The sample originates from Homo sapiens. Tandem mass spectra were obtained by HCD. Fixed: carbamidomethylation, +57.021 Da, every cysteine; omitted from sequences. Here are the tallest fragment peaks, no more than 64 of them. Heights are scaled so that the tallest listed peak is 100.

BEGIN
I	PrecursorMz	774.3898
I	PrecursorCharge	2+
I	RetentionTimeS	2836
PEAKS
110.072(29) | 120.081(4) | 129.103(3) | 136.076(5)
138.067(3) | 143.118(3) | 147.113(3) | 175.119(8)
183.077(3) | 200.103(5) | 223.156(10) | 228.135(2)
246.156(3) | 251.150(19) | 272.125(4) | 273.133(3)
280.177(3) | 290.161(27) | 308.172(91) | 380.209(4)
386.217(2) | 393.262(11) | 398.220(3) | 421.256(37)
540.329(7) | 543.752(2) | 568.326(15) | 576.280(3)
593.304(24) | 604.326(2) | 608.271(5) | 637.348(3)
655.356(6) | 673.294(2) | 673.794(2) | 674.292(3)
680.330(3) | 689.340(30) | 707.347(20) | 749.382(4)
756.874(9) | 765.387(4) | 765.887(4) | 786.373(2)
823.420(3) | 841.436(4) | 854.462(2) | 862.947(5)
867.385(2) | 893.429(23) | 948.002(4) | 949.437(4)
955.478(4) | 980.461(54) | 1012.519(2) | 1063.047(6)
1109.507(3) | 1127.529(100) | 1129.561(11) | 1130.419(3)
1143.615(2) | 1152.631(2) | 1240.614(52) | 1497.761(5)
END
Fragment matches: 175.119 is y1; 246.156 is y2; 593.304 is y5; 707.347 is y6; 893.429 is y7; 980.461 is y8; 1127.529 is y9; 1240.614 is y10; 689.340 is y11++; 308.172 is b3; 421.256 is b4; 568.326 is b5; 655.356 is b6; 841.436 is b7; 955.478 is b8; 576.280 is y5-NH3; 680.330 is y11-H2O++; 290.161 is b3-H2O; 637.348 is b6-H2O; 823.420 is b7-H2O; 143.118 is a2; 280.177 is a3; 393.262 is a4; 540.329 is a5; 765.387 is precursor-H2O++; 223.156 is internal LH-CO; 251.150 is internal LH; 398.220 is internal HLF; 110.072 is H immonium; 120.081 is F immonium; 136.076 is Y immonium; 765.887 is precursor-H2O++ isotope
First choice: GLHLFSWNPSYAR - 99%
PTMs: none | Chemical formula: C73H102N20O18 | Theoretical neutral mass: 1546.7681 Da | Share of listed intensity explained: 84% | Backbone bonds with an ion: 9 of 12 | Species: Homo sapiens | Precursor neutral mass: 1546.765 Da